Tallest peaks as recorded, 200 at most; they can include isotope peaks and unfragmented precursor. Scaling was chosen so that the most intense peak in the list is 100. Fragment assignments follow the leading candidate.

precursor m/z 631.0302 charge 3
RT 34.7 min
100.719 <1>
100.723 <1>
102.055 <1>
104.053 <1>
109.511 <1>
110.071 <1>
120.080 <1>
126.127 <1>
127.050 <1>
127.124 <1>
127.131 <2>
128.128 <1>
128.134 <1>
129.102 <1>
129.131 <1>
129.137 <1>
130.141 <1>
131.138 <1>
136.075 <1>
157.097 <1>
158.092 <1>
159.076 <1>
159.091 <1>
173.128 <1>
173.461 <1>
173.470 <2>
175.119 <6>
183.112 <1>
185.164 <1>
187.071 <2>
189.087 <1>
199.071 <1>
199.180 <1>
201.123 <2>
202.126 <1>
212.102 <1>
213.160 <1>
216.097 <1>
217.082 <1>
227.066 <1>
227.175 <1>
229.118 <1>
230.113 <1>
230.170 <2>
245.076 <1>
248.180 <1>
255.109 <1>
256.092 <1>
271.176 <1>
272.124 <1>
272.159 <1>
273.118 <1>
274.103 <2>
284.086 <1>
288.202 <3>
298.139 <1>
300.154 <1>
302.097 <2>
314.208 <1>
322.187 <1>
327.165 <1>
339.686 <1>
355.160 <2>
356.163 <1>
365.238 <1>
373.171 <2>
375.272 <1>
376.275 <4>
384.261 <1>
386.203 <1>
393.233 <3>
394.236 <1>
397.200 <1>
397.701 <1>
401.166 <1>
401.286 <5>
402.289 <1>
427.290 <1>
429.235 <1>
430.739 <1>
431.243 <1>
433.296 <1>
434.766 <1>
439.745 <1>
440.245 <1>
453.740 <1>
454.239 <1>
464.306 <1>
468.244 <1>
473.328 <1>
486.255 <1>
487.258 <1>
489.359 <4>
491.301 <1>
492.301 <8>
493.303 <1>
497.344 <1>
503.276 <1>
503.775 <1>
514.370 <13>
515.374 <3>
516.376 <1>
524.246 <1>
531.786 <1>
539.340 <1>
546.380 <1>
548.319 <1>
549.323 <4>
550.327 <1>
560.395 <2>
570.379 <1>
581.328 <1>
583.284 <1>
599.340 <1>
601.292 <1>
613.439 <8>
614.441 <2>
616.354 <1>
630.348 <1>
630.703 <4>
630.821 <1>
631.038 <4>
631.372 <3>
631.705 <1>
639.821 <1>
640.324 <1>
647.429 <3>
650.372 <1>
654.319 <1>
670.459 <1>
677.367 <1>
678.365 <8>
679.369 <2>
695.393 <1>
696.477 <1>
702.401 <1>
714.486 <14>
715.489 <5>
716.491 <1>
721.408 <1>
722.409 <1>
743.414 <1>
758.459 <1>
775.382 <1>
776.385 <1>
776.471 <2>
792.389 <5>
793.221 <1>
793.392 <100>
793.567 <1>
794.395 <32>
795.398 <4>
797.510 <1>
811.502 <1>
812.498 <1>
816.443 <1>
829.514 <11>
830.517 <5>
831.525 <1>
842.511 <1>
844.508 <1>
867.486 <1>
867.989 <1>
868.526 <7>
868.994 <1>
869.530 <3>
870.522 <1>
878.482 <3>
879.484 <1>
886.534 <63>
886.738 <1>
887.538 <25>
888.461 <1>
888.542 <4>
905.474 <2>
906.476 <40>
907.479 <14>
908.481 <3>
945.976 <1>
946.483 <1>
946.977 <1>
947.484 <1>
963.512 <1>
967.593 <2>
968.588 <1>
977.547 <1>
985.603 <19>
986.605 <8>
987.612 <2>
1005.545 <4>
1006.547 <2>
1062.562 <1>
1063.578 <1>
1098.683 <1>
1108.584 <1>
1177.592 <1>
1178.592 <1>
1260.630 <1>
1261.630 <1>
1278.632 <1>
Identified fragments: 175.119 y1 +R | 288.202 y2 +L | 401.286 y3 +L | 514.370 y4 +L | 613.439 y5 +V | 714.486 y6 +T | 829.514 y7 +D | 886.534 y8 +G | 985.603 y9 +V | 1098.683 y10 +I | 393.233 b1 +[TMT6plex]-Y | 492.301 b2 +V | 549.323 b3 +G | 678.365 b4 +E | 793.392 b5 +D | 906.476 b6 +I | 1005.545 b7 +V | 1062.562 b8 +G | 1177.592 b9 +D | 1278.632 b10 +T | 158.092 y1-NH3 | 271.176 y2-NH3 | 384.261 y3-NH3 | 497.344 y4-NH3 | 696.477 y6-H2O | 811.502 y7-H2O | 868.526 y8-H2O | 434.766 y8-H2O^2 | 967.593 y9-H2O | 775.382 b5-H2O | 888.461 b6-H2O | 1260.630 b10-H2O | 365.238 a1 | 464.306 a2 | 650.372 a4 | 878.482 a6 | 977.547 a7 | 129.102 int VG-CO | 157.097 int VG | 159.076 int GE-CO | 173.128 int TV-CO | 183.112 int TV-H2O | 185.164 int IV-CO | 187.071 int GE | 189.087 int DT-CO | 199.071 int DT-H2O | 199.180 int LL-CO | 201.123 int TV | 213.160 int IV | 217.082 int DT | 227.066 int ED-H2O | 227.175 int LL | 229.118 int DI | 245.076 int ED | 256.092 int GDT-H2O | 272.124 int VGD | 274.103 int GDT | 284.086 int GED-H2O | 302.097 int GED | 314.208 int TVL | 373.171 int VGDT | 401.166 int VGED | 427.290 int TVLL | 429.235 int DTVL | 102.055 imm E | 136.075 imm Y | 230.170 intact tag | 126.127 reporter | 127.124 reporter | 127.131 reporter | 128.128 reporter | 128.134 reporter | 129.131 reporter | 129.137 reporter | 130.141 reporter | 131.138 reporter | 202.126 int TV iso1 | 394.236 b1 iso1 | 402.289 y3 iso1 | 493.303 b2 iso1 | 515.374 y4 iso1 | 516.376 y4 iso2 | 550.327 b3 iso1 | 614.441 y5 iso1 | 679.369 b4 iso1 | 715.489 y6 iso1 | 716.491 y6 iso2 | 776.385 b5-H2O iso1 | 794.395 b5 iso1 | 795.398 b5 iso2 | 812.498 y7-H2O iso1 | 830.517 y7 iso1 | 831.525 y7 iso2 | 869.530 y8-H2O iso1 | 879.484 a6 iso1 | 887.538 y8 iso1 | 888.542 y8 iso2 | 907.479 b6 iso1 | 908.481 b6 iso2 | 968.588 y9-H2O iso1 | 986.605 y9 iso1 | 987.612 y9 iso2 | 1006.547 b7 iso1 | 1178.592 b9 iso1 | 1261.630 b10-H2O iso1
Ranked matches:
1) [TMT6plex]-YVGEDIVGDTVLLLR (0.99)
Molecular formula: C83[13C]4H144N19[15N]O26; Calculated mass: 1890.0665 Da; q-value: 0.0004; From protein: RING-type E3 ubiquitin transferase (CTHT_0000320, G0RXT5); Species: Chaetomium thermophilum; Precursor neutral mass: 1890.069 Da; Residues the ladder does not order: none

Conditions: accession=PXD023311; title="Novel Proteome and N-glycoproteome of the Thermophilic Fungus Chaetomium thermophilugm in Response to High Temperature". The sample was taken from Thermochaetoides thermophila. Peptides were produced with trypsin as the protease. MS2 spectra: HCD, acquired on Q Exactive Plus.